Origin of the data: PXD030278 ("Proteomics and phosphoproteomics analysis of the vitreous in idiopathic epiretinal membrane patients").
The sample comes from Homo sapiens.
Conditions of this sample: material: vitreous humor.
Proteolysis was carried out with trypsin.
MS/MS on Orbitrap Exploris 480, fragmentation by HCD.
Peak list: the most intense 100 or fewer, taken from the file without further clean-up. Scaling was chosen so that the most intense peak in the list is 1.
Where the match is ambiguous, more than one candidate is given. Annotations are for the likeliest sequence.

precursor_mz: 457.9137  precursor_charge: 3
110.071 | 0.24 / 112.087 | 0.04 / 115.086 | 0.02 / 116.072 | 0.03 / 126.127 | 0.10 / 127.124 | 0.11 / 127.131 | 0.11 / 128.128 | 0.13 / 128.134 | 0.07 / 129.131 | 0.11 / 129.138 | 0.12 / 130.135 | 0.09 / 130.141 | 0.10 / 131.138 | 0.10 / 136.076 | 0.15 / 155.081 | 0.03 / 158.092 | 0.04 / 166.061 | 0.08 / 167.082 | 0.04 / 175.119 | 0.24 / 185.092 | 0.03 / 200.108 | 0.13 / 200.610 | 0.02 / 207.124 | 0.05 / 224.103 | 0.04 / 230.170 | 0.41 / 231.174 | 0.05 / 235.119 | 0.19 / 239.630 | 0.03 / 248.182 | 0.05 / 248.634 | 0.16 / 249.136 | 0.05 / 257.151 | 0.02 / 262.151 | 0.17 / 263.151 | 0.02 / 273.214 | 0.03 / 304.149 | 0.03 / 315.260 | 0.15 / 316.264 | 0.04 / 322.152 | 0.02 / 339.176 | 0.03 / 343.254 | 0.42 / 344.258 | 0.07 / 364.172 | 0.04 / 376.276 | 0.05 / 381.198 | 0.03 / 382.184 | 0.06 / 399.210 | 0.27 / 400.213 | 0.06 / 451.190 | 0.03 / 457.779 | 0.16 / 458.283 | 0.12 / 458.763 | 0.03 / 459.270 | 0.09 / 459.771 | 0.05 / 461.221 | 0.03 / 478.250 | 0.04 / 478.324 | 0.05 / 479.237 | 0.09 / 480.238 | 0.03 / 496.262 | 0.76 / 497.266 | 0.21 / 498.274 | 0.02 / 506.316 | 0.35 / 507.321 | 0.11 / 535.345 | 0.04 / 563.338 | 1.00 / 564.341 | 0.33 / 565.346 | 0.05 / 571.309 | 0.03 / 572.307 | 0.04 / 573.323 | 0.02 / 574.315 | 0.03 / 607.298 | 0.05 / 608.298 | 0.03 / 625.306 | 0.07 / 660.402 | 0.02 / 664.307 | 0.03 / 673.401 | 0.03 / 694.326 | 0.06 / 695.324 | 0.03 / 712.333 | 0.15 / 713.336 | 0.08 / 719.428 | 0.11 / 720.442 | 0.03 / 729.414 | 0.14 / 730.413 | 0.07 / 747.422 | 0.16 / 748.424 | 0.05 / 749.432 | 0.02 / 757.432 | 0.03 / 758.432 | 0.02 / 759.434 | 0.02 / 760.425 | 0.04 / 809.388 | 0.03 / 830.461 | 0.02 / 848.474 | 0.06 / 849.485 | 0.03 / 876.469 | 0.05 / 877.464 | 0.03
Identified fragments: y1 +R at 175.119, y2 +S at 262.151, y3 +H at 399.210, y3^2 at 200.108, y4 +P at 496.262, y4^2 at 248.634, y5 +E at 625.306, y6 +S at 712.333, y7 +P at 809.388, b1 +[TMT6plex]-L at 343.254, b2 +Y at 506.316, b3 +G at 563.338, b5 +PS at 747.422, b6 +E at 876.469, y1-NH3 at 158.092, y3-H2O at 381.198, y3-NH3 at 382.184, y4-H2O at 478.250, y4-NH3 at 479.237, y4-H2O^2 at 239.630, y5-H2O at 607.298, y5-H2O^2 at 304.149, y6-H2O at 694.326, b5-H2O at 729.414, a1 at 315.260, a2 at 478.324, a3 at 535.345, a5 at 719.428, a6 at 848.474, int GP at 155.081, int PS-H2O at 167.082, int PS at 185.092, int PH-CO at 207.124, int PH at 235.119, int PHS at 322.152, int SEPH at 451.190, imm(H) at 110.071, imm(R-NH3) at 112.087, imm(Y) at 136.076, tag ion at 230.170, reporter at 126.127, reporter at 127.124, reporter at 127.131, reporter at 128.128, reporter at 128.134, reporter at 129.131, reporter at 129.138, reporter at 130.135, reporter at 130.141, reporter at 131.138, y3^2 isotope at 200.610, tag ion isotope at 231.174, y4^2 isotope at 249.136, y2 isotope at 263.151, a1 isotope at 316.264, b1 isotope at 344.258, y3 isotope at 400.213, y4-NH3 isotope at 480.238, y4 isotope at 497.266, y4 2nd isotope at 498.274, b2 isotope at 507.321, b3 isotope at 564.341, b3 2nd isotope at 565.346, y5-H2O isotope at 608.298, y6-H2O isotope at 695.324, y6 isotope at 713.336, b5-H2O isotope at 730.413, b5 isotope at 748.424, b5 2nd isotope at 749.432, a6 isotope at 849.485
Likeliest peptide: [TMT6plex]-LYGPSEPHSR
Estimated confidence: very strong
PTMs: a TMT 6/10/11-plex tag on the N-terminus
Monoisotopic mass: 1370.7146 Da
Mass error: +3.4 ppm
Protein: Plexin domain-containing protein 1 (PLXDC1, Q8IUK5)
Species: Homo sapiens
Neutral mass: 1370.719 Da
Residues whose order the peaks leave open: none